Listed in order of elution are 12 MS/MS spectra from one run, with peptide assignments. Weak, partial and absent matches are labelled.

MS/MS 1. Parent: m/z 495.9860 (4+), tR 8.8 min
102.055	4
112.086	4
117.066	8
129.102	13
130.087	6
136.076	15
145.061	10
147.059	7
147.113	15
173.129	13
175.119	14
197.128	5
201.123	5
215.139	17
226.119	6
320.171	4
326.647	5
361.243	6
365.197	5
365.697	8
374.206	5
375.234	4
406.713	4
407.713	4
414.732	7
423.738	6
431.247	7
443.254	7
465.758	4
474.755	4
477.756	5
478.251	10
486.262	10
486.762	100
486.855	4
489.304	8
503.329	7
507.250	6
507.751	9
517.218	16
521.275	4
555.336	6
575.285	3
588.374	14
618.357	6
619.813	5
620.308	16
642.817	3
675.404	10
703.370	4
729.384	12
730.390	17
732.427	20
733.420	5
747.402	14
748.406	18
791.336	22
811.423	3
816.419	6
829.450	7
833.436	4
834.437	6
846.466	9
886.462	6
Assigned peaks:
147.113,y1
575.285,y5
703.370,y6
465.758,y8^2
517.218,b4
129.102,y1-H2O
130.087,y1-NH3
201.123,y2-NH3
407.713,y7-NH3^2
521.275,y9-NH3^2
642.817,y11-NH3^2
102.055,immonium E
112.086,immonium R-NH3
136.076,immonium Y
Candidate: MRNDYNEQVQKENNAK (prob. 0.90)
Chemical formula: C80H129N27O30S
Bond coverage: 5 of 15
Organism: Akkermansia muciniphila
Observed mass: 1979.915 Da
Order not fixed by the main ion series: M1-D4, Y5-Q8, V9-Q10, E12-A15
Further peaks fit a co-eluting peptide: EIEDKVTR, charge 2, m/z 495.27; its peaks: y1 175.119, y3 375.234, y4 503.329, y5 618.357, y6 747.402

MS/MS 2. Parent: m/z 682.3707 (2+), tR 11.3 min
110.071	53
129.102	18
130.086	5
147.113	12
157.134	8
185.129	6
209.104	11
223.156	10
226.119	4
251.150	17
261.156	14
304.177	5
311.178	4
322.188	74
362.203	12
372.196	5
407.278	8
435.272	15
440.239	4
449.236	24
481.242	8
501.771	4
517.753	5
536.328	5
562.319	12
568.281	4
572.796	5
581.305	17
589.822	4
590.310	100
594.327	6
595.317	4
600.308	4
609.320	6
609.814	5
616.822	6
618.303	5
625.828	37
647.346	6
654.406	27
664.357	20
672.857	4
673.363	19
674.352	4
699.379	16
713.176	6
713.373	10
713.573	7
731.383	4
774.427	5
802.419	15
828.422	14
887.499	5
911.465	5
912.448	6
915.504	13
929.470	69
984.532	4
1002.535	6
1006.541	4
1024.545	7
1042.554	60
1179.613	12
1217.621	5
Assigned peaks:
147.113,y1
261.156,y2
362.203,y3
449.236,y4
562.319,y5
699.379,y6
828.422,y7
929.470,y8
1042.554,y9
1179.613,y10
590.310,y10^2
625.828,y11^2
185.129,b2
322.188,b3
435.272,b4
802.419,b7
915.504,b8
1002.535,b9
501.771,b9^2
1217.621,b11
609.320,b11^2
129.102,y1-H2O
130.086,y1-NH3
911.465,y8-H2O
912.448,y8-NH3
1024.545,y9-H2O
581.305,y10-H2O^2
616.822,y11-H2O^2
304.177,b3-H2O
647.346,b6-H2O
984.532,b9-H2O
600.308,b11-H2O^2
157.134,a2
407.278,a4
774.427,a7
673.363,p-H2O^2
209.104,int. AH
223.156,int. HL-CO
251.150,int. HL
481.242,int. HLTE
110.071,immonium H
Candidate: IAHLTEHLSTNK (prob. 0.99)
Chemical formula: C59H98N18O19
Bond coverage: 11 of 11
Organism: Akkermansia muciniphila
Observed mass: 1362.727 Da
Order not fixed by the main ion series: none

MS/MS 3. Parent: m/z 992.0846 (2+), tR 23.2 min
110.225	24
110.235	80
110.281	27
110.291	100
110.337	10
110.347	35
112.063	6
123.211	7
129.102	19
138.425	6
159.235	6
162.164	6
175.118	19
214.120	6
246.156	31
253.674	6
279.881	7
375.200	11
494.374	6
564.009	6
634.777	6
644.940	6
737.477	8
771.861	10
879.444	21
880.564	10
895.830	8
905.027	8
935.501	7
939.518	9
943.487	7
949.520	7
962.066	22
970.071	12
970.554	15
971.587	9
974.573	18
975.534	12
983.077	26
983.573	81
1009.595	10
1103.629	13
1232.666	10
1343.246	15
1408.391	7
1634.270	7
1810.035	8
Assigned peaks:
175.118,y1
246.156,y2
375.200,y3
974.573,y8
1232.666,y10
880.564,b8
1009.595,b9
905.027,b16^2
983.077,p-H2O^2
983.573,p-NH3^2
Candidate: ARVVVLLEEKKLTEEAR (prob. 0.90)
Chemical formula: C87H155N25O27
Bond coverage: 6 of 16
Organism: Akkermansia muciniphila
Observed mass: 1982.155 Da
Order not fixed by the main ion series: A1-L7, K10-E14

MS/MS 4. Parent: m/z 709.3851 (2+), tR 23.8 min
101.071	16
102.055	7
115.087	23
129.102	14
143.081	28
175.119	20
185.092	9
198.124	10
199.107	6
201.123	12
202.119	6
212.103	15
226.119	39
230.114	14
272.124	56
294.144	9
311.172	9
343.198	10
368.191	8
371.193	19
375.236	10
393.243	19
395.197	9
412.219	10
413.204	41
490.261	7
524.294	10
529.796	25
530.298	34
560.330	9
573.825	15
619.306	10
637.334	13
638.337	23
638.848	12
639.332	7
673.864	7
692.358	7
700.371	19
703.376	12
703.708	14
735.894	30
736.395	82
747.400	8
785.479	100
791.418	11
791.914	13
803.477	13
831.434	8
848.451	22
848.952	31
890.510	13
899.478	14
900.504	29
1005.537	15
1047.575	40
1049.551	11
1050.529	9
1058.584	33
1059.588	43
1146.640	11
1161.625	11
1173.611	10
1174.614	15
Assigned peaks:
175.119,y1
560.330,y4
785.479,y6
393.243,y6^2
900.504,y7
1047.575,y8
524.294,y8^2
1146.640,y9
573.825,y9^2
673.864,y11^2
143.081,b2
272.124,b3
371.193,b4
115.087,a2
343.198,a4
700.371,p-H2O^2
412.219,int. DPKA
102.055,immonium E
Candidate: AAEVFDPKAWKR (prob. 0.99)
Chemical formula: C66H100N18O17
Bond coverage: 8 of 11
Organism: Akkermansia muciniphila
Observed mass: 1416.756 Da
Order not fixed by the main ion series: P7-K8, A9-K11
Further peaks fit a co-eluting peptide: QTVTPQPTVDPLTKEDISR, charge 3, m/z 709.04; its peaks: b2 230.114, y3 375.236, y4 490.261, y5 619.306, y6 747.400, y7 848.451, y9 1058.584, y10 1173.611

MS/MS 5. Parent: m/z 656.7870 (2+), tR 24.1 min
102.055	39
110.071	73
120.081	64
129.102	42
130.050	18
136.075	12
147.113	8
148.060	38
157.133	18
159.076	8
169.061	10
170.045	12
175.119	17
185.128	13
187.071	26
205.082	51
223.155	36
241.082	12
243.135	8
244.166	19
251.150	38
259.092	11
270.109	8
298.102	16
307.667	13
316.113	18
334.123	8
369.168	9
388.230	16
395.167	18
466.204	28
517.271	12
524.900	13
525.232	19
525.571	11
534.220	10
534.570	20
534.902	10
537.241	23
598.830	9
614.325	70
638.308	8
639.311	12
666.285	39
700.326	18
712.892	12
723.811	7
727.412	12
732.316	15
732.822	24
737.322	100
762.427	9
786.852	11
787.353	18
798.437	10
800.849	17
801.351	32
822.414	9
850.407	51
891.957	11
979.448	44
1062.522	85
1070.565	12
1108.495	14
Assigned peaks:
148.060,y1
205.082,y2
334.123,y3
187.071,b2
395.167,b4
466.204,b5
537.241,b6
666.285,b7
737.322,b8
369.168,b8^2
850.407,b9
979.448,b10
1108.495,b11
130.050,y1-H2O
316.113,y3-H2O
169.061,b2-H2O
159.076,a2
822.414,a9
102.055,immonium E
110.071,immonium H
Candidate: DAAHAAEALEEGE (prob. 0.99)
Chemical formula: C53H81N15O24
Bond coverage: 10 of 12
Organism: Akkermansia muciniphila
Observed mass: 1311.559 Da
Order not fixed by the main ion series: D1-A2, A3-H4

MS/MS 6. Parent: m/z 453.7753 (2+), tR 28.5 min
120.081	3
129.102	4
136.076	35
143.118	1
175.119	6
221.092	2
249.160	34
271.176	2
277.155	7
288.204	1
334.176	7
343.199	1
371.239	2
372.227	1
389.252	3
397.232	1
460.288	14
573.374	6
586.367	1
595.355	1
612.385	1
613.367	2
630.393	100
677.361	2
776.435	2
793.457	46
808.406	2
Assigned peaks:
175.119,y1
288.204,y2
389.252,y3
460.288,y4
573.374,y5
630.393,y6
793.457,y7
397.232,y7^2
277.155,b2
334.176,b3
271.176,y2-NH3
371.239,y3-H2O
372.227,y3-NH3
612.385,y6-H2O
613.367,y6-NH3
776.435,y7-NH3
249.160,a2
221.092,int. YG
343.199,int. GLAT
136.076,immonium Y
Candidate: IYGLATLR (prob. 0.99)
Chemical formula: C42H71N11O11
Bond coverage: 7 of 7
Observed mass: 905.536 Da
Order not fixed by the main ion series: none

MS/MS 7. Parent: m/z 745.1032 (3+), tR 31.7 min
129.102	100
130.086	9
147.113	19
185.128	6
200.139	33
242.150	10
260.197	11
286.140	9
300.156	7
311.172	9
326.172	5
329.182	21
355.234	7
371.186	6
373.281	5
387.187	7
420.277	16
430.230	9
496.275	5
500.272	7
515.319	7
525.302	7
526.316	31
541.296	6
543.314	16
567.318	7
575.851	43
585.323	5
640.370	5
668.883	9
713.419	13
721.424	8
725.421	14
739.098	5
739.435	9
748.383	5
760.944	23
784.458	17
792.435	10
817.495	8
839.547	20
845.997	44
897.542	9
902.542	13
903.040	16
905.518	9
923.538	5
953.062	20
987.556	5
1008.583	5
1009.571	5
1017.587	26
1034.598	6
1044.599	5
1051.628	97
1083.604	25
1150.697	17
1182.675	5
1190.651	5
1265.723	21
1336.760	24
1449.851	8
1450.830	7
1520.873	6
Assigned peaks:
147.113,y1
260.197,y2
373.281,y3
839.547,y7
420.277,y7^2
1051.628,y9
526.316,y9^2
1150.697,y10
575.851,y10^2
1265.723,y11
1336.760,y12
668.883,y12^2
1449.851,y13
725.421,y13^2
1520.873,y14
760.944,y14^2
845.997,y16^2
902.542,y17^2
953.062,y18^2
1017.587,y19^2
721.424,y20^3
200.139,b2
329.182,b3
430.230,b4
543.314,b5
713.419,b7
784.458,b8
897.542,b9
1083.604,b11
1182.675,b12
640.370,b13^2
987.556,b19^2
129.102,y1-H2O
130.086,y1-NH3
1034.598,y9-NH3
1008.583,y19-H2O^2
311.172,b3-H2O
525.302,b5-H2O
515.319,a5
739.098,p-H2O^3
185.128,int. LA
242.150,int. GLA
286.140,int. ADV
300.156,int. LAD
355.234,int. LGLA
739.435,p-H2O^3 iso1
903.040,y17^2 iso1
Candidate: AKETLGLALADVPDNRPVLLK (prob. 0.99)
Chemical formula: C100H173N27O30
Bond coverage: 16 of 20
Organism: Akkermansia muciniphila
Observed mass: 2232.288 Da
Order not fixed by the main ion series: G6-L7, N15-V18

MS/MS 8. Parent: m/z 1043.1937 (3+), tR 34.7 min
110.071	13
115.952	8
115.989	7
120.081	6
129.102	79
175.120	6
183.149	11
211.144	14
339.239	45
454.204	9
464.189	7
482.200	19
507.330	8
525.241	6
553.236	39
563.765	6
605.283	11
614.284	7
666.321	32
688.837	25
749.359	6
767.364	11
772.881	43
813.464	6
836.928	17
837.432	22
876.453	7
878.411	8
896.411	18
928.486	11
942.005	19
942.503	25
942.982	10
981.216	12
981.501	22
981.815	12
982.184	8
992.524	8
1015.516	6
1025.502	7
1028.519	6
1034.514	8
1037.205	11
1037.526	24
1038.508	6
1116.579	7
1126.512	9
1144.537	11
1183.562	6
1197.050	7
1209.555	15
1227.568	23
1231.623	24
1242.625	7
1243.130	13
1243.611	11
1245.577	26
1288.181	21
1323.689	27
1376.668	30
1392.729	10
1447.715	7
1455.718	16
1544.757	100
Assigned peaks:
175.120,y1
813.464,y6
942.503,y7
1376.668,y11
688.837,y11^2
1447.715,y12
1544.757,y13
772.881,y13^2
836.928,y14^2
942.005,y16^2
992.524,y17^2
1116.579,y19^2
1231.623,y21^2
1288.181,y22^2
1323.689,y23^2
482.200,b5
553.236,b6
666.321,b7
767.364,b8
896.411,b9
1144.537,b11
1245.577,b12
1455.718,b14
876.453,b17^2
464.189,b5-H2O
749.359,b8-H2O
878.411,b9-H2O
1126.512,b11-H2O
563.765,b11-H2O^2
1227.568,b12-H2O
614.284,b12-H2O^2
454.204,a5
525.241,a6
1037.526,p-NH3^3
183.149,int. PL-CO
211.144,int. PL
339.239,int. PLK
507.330,int. PLKPA
110.071,immonium H
120.081,immonium F
837.432,y14^2 iso1
Candidate: ADGTHAITEFTTPLKPAPCSFEKIYFSR (prob. 0.99)
Chemical formula: C143H215N35O42S
Bond coverage: 14 of 27
Organism: Akkermansia muciniphila
Observed mass: 3126.559 Da
Order not fixed by the main ion series: A1-H5, F10-T11, P13-L14, P18-F21, K23-S27

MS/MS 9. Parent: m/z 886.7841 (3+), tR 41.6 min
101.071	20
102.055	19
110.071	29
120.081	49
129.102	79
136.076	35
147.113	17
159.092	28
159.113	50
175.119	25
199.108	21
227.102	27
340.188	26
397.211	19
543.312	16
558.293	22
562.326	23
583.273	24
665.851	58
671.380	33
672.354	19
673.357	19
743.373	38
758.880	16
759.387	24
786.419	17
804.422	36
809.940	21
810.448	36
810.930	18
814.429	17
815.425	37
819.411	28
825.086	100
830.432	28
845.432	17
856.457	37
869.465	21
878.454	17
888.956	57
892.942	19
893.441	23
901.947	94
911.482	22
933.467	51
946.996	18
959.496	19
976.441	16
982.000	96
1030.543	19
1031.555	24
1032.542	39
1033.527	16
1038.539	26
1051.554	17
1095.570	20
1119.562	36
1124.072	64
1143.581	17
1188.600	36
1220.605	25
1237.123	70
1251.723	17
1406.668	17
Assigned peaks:
147.113,y1
562.326,y6
804.422,y8
933.467,y9
1032.542,y10
1119.562,y11
1220.605,y12
1406.668,y14
901.947,y18^2
1188.600,y23^2
1237.123,y24^2
825.086,y24^3
743.373,b7
856.457,b8
129.102,y1-H2O
673.357,y7-NH3
786.419,y8-H2O
892.942,y18-H2O^2
893.441,y18-NH3^2
340.188,int. PLE
397.211,int. PGIE
558.293,int. PLEFA
583.273,int. PGIEGE
671.380,int. PLEFAI
101.071,immonium Q
102.055,immonium E
120.081,immonium F
Candidate: ANPLEFAIPGIEGETSVENQGSSLAK (prob. 0.90)
Chemical formula: C115H184N30O42
Bond coverage: 12 of 25
Organism: Akkermansia muciniphila
Observed mass: 2657.330 Da
Order not fixed by the main ion series: A1-N2, L4-A7, P9-E12, G13-E14, N19-Q20, G21-A25

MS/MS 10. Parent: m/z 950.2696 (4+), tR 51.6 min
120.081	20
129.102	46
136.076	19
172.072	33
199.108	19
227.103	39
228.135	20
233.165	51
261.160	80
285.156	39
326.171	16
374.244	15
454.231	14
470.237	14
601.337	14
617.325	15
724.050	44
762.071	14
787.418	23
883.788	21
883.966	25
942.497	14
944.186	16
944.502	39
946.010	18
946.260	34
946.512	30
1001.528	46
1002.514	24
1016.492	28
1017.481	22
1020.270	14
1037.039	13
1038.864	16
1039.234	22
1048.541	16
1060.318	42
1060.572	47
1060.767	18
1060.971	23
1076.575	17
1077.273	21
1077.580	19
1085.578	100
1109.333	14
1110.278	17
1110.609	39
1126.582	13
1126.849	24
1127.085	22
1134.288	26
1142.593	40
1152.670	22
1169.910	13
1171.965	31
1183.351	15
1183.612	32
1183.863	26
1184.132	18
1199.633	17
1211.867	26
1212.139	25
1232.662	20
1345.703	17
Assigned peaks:
617.325,y7
1001.528,y20^2
1037.039,y21^2
1085.578,y22^2
724.050,y22^3
1142.593,y23^2
762.071,y23^3
1076.575,y31^3
1110.278,y32^3
1171.965,y34^3
172.072,b2
285.156,b3
470.237,b5
129.102,y1-H2O
946.010,p-NH3^4
136.076,immonium Y
946.260,p-NH3^4 iso1
946.512,p-NH3^4 iso2
1110.609,y32^3 iso1
Candidate: NGLNATLLAKLEYLNPAGSVKDRIAQAMIDAAEAAGK (prob. 0.70) or NGLNATILAKLEYLNPAGSVKDRIAQAMIDAAEAAGK (prob. 0.20)
Observed mass: 3797.049 Da

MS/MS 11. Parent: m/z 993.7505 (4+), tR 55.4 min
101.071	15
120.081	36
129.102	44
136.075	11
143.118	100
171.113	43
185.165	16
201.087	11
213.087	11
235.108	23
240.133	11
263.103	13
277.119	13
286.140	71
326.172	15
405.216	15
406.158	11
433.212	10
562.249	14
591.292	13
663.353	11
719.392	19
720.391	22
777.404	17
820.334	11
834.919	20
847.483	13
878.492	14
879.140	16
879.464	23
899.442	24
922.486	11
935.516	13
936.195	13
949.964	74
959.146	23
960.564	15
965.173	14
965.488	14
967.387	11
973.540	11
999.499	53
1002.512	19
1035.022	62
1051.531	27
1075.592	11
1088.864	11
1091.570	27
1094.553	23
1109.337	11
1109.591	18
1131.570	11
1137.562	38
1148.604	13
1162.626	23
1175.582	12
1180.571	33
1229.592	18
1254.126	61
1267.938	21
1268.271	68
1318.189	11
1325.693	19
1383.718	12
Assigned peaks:
591.292,y5
719.392,y6
847.483,y7
960.564,y8
1075.592,y9
1162.626,y10
1325.693,y11
663.353,y11^2
777.404,y13^2
834.919,y14^2
899.442,y15^2
949.964,y16^2
999.499,y17^2
1035.022,y18^2
1091.570,y19^2
1254.126,y22^2
1318.189,y23^2
879.140,y23^3
1002.512,y26^3
1051.531,y27^3
1094.553,y28^3
1137.562,y29^3
1180.571,y30^3
1229.592,y31^3
1267.938,y32^3
171.113,b2
286.140,b3
433.212,b4
562.249,b5
820.334,b7
967.387,b8
143.118,a2
405.216,a4
213.087,int. PD
235.108,int. DF-CO
263.103,int. DF
277.119,int. FE
326.172,int. PDI
101.071,immonium Q
120.081,immonium F
136.075,immonium Y
1268.271,y32^3 iso1
Candidate: GLDFEEEFLQEKPDILAVTEDDLYSDIKKELCAR (prob. 0.90)
Chemical formula: C176H275N41O61S
Bond coverage: 23 of 33
Organism: Akkermansia muciniphila
Observed mass: 3970.973 Da
Order not fixed by the main ion series: G1-L2, L9-E11, P13-I15, D22-L23, E30-R34

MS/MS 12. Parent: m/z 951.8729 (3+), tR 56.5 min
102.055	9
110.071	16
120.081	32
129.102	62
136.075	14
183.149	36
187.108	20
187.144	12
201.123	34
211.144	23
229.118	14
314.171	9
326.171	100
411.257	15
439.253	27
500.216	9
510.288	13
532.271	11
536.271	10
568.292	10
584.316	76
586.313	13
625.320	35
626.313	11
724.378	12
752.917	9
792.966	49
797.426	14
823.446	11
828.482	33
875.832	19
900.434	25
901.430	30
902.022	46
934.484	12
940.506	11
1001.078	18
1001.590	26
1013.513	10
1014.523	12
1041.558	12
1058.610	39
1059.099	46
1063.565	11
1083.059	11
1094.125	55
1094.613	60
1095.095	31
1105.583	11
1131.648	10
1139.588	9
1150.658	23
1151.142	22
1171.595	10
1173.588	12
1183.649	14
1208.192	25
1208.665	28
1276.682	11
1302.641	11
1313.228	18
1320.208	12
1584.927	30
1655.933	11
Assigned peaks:
1131.648,y9
1584.927,y14
792.966,y14^2
1655.933,y15
828.482,y15^2
902.022,y16^2
1001.078,y18^2
1058.610,y19^2
1094.125,y20^2
1150.658,y21^2
1208.192,y22^2
1313.228,y24^2
875.832,y24^3
229.118,b2
326.171,b3
439.253,b4
129.102,y1-H2O
536.271,b5-H2O
934.484,b9-H2O
102.055,a1
201.123,a2
411.257,a4
183.149,int. PL-CO
211.144,int. PL
314.171,int. DVV
510.288,int. PLDIA
625.320,int. PLDIAD
120.081,immonium F
Candidate: EVPLDIADVVFAPIATAQFVLNRQVK (prob. 0.90)
Chemical formula: C132H213N33O37
Bond coverage: 11 of 25
Organism: Akkermansia muciniphila
Observed mass: 2852.597 Da
Order not fixed by the main ion series: E1-V2, P13-A17, Q18-K26
Further peaks fit a co-eluting peptide: DVSGEGVQQALLKIIEGTICNVPPTGGR, charge 3, m/z 951.17; its peaks: y6 584.316, y8 797.426, y9 900.434, y10 1013.513

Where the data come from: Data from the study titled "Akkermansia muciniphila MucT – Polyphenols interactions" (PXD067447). The biological source of the sample is Akkermansia muciniphila ATCC BAA-835. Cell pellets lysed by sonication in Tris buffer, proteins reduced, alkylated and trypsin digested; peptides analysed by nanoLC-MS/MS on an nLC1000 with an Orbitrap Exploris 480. Recorded for this sample: strain: MucT (ATCC BAA-835); material: cells; medium: basal medium; treatment: vehicle control; time: 12 h. Cleaved with trypsin. The measurements used Orbitrap Exploris 480 as the mass spectrometer and HCD for fragmentation.